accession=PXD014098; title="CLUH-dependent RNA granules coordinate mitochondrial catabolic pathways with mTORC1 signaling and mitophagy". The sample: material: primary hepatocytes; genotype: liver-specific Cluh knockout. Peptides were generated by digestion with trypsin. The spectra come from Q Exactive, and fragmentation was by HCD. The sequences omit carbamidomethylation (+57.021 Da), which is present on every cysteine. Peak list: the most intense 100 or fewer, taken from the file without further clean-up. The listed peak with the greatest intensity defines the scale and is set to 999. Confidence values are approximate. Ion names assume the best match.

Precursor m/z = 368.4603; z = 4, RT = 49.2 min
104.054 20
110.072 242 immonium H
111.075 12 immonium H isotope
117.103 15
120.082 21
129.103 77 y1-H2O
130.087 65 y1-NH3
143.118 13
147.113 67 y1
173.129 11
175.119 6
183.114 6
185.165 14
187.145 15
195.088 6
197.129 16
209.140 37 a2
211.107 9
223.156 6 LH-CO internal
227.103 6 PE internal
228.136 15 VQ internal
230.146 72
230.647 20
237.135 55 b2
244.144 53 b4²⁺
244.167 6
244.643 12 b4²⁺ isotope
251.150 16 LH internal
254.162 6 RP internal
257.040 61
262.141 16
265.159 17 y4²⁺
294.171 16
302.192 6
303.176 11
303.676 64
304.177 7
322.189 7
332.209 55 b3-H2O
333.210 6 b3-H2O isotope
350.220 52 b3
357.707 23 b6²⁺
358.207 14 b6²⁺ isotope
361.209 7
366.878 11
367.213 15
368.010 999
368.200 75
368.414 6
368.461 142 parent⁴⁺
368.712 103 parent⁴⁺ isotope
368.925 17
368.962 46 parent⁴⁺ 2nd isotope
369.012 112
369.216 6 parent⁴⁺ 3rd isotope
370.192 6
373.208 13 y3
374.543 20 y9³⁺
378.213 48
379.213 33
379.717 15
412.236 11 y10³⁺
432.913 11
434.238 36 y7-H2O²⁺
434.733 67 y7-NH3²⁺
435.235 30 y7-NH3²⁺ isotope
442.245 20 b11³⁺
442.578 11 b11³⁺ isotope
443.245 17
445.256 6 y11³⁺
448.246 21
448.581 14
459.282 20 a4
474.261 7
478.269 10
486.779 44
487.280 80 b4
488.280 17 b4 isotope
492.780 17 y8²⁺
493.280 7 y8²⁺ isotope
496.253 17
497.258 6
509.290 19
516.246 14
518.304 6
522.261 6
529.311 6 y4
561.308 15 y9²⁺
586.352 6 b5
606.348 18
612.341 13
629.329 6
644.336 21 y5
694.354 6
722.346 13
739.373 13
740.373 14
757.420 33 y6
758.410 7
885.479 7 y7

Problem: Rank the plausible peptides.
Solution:
1. HVLHVQLN[+0.9840]RPEK	very strong, 99%

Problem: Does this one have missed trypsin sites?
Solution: Count: 0.

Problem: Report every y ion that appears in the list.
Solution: y1, y3, y4, y5, y6, y7, y8, y9, y10 and y11.